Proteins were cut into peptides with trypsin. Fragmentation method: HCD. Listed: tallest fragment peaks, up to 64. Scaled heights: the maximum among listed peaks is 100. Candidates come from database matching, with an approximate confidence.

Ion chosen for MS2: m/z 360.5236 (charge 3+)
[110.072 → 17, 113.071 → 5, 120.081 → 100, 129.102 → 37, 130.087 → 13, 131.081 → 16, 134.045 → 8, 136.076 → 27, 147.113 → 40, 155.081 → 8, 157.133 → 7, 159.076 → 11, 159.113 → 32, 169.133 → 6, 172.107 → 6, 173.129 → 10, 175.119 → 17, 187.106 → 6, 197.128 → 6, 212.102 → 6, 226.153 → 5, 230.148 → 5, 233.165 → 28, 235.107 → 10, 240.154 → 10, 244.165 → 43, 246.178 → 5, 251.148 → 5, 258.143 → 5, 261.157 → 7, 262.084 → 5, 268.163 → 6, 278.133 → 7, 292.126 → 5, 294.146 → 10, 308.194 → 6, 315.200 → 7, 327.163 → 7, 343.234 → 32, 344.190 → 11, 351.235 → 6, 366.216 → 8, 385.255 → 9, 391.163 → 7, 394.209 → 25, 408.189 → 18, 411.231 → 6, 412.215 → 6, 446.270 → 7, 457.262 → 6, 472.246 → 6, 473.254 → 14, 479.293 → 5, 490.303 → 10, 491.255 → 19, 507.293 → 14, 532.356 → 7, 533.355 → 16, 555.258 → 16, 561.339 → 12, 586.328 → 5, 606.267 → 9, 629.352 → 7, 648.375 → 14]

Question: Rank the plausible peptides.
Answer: EKPGIFNM(+15.99)K
ID confidence: 99%

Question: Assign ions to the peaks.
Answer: 147.113 is y1 +K; 294.146 is y2 +M(+15.99); 408.189 is y3 +N; 555.258 is y4 +F; 278.133 is y4(2+); 258.143 is b2 +EK; 412.215 is b4 +PG; 129.102 is y1-H2O; 130.087 is y1-NH3; 344.190 is y3-CH4SO; 391.163 is y3-NH3; 491.255 is y4-CH4SO; 394.209 is b4-H2O; 507.293 is b5-H2O; 230.148 is a2; 268.163 is int PGI; 120.081 is Imm-F

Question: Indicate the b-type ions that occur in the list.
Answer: b2 and b4.

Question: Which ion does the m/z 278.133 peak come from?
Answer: Ion y4(2+) is the peak at m/z 278.133: the last 4 residues (FNMK), charge 2+.

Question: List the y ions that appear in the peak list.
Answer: y1, y2, y3 and y4.

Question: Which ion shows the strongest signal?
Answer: m/z 120.081: Imm-F, the immonium ion of phenylalanine.